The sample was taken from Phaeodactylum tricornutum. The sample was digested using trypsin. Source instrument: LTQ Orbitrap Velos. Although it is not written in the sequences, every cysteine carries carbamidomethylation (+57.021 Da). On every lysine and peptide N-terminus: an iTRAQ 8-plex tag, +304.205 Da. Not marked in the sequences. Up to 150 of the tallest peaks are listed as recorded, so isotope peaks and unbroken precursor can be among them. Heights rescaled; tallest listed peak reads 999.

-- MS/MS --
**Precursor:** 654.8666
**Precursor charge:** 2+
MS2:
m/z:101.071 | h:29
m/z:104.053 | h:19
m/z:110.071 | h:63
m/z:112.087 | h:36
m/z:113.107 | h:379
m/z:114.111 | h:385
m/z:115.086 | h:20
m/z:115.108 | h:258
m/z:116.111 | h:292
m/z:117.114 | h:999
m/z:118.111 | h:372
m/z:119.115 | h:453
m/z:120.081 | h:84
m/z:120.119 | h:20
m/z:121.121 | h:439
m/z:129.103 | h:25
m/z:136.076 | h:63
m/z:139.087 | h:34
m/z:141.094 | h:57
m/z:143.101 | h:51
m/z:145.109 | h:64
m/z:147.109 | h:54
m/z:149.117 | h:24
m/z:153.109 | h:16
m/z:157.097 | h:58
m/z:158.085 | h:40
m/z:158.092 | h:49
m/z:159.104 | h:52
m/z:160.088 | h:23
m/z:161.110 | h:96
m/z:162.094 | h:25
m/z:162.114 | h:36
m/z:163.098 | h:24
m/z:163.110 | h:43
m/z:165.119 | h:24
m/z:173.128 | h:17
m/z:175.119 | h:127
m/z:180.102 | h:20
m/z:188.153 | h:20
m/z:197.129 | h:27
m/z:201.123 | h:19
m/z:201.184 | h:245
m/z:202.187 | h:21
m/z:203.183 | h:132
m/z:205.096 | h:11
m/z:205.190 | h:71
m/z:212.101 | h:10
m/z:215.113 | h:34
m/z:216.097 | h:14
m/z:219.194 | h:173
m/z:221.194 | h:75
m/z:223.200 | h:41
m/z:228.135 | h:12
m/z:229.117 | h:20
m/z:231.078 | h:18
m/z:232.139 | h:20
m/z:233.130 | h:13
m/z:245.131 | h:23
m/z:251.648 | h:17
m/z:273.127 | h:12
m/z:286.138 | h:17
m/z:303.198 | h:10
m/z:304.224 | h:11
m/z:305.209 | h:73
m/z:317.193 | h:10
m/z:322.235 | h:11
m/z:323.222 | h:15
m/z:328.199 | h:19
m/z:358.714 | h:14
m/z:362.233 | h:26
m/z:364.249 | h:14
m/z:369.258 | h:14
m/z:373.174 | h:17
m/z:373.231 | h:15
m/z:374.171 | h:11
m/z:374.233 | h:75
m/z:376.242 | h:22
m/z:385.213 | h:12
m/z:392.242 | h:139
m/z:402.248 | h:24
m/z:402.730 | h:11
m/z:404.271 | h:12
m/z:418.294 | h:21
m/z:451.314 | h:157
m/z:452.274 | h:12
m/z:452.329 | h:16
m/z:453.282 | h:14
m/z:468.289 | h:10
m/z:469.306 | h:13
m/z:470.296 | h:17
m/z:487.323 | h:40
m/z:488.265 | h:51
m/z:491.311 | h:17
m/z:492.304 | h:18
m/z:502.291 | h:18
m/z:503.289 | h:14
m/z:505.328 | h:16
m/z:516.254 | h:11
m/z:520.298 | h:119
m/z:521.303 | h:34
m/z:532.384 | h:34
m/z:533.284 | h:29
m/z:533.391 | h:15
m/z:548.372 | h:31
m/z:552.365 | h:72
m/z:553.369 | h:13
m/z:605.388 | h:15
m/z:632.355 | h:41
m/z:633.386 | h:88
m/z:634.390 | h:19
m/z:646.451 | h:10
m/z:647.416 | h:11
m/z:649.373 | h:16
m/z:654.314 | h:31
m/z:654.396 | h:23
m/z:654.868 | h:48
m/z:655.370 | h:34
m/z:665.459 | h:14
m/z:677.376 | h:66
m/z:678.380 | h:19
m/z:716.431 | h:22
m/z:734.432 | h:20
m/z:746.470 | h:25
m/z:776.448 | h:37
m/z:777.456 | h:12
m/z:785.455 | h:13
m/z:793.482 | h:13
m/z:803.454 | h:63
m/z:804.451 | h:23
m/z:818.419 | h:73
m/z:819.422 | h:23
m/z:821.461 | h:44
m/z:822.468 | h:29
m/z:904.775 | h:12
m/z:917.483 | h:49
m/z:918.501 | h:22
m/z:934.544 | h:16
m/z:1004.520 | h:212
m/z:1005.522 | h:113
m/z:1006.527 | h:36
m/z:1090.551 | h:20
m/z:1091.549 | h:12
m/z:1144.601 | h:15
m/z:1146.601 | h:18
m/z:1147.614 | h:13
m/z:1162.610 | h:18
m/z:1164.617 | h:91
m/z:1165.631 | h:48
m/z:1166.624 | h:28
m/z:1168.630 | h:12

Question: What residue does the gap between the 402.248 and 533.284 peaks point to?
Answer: gap=131.036; residue=methionine (M); residue mass=131.040

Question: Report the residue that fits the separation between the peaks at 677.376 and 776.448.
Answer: The distance between the peaks is 99.072, which fits the residue mass of valine (V), 99.068.

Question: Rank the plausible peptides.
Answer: SVGEVMGIGR
Match confidence: almost certain

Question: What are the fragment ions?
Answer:
* 104.053 = imm M
* 112.087 = imm R-17
* 113.107 = tag reporter
* 114.111 = tag reporter
* 115.108 = tag reporter
* 116.111 = tag reporter
* 117.114 = tag reporter
* 118.111 = tag reporter
* 119.115 = tag reporter
* 120.119 = tag reporter
* 121.121 = tag reporter
* 158.092 = y1-17
* 175.119 = y1
* 215.113 = y2-17
* 232.139 = y2
* 328.199 = y3-17
* 364.249 = a1
* 385.213 = y4-17
* 392.242 = b1
* 402.248 = y4
* 491.311 = b2
* 516.254 = y5-17
* 533.284 = y5
* 632.355 = y6
* 654.868 = parent^2
* 655.370 = parent^2 13C
* 677.376 = b4
* 678.380 = b4 13C
* 776.448 = b5
* 777.456 = b5 13C
* 818.419 = y8
* 819.422 = y8 13C
* 917.483 = y9

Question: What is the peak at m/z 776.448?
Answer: The peak at m/z 776.448 is assigned to b5, which represents the first 5 residues (SVGEV), charge 1+.